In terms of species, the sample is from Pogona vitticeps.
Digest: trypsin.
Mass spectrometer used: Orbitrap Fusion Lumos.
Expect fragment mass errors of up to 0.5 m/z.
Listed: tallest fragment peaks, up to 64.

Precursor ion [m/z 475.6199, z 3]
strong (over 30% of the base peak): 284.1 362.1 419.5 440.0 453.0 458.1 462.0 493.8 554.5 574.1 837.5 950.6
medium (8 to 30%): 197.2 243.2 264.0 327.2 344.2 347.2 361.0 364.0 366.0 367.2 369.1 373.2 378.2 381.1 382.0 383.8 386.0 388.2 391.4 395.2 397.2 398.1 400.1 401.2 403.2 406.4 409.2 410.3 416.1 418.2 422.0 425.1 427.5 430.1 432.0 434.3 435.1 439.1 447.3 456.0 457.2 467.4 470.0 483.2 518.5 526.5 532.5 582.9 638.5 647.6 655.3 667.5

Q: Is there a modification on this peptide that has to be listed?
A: The answer is no.

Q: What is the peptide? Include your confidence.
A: KRGLVPADILTEI [confident, 98%]

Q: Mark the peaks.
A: 243.2 = y2-H2O, 344.2 = y3-H2O, 362.1 = y3 or b7(2+), 419.5 = b8(2+), 457.2 = y4-H2O, 532.5 = b10(2+), 554.5 = b5, 574.1 = b11-H2O(2+), 582.9 = b11(2+), 647.6 = b12(2+), 837.5 = b8, 950.6 = b9

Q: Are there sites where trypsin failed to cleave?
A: 2 skipped, after K1 and R2.